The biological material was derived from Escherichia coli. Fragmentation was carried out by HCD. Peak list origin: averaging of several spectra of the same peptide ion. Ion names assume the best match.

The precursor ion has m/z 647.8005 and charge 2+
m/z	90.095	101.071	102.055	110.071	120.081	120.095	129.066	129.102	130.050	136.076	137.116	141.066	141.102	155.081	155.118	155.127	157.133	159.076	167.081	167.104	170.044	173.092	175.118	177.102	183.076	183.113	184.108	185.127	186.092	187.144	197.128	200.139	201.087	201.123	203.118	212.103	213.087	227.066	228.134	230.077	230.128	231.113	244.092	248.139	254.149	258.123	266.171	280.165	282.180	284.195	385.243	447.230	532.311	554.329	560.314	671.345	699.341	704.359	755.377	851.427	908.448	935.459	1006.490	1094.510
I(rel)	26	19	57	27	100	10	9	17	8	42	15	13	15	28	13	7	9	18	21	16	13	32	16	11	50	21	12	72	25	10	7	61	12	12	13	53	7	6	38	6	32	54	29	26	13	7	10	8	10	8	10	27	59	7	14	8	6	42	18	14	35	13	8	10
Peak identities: 185.127 y(1) +R(+10.01); 284.195 y(2) +V; 385.243 y(3) +T; 532.311 y(4) +F; 704.359 y(6) +GD; 851.427 y(7) +F; 908.448 y(8) +G; 1094.510 y(10) +GE; 201.087 b(2) +EA; 183.076 b(2)-H2O; 102.055 a(1); 173.092 a(2); 244.092 int GEG; 120.081 Imm-F
Match: EAGEGFGDFTVR(+10.01), confident
Formula: C50[13C]6H81N11[15N]4O20
Intensity explained: 37%
Species: Escherichia coli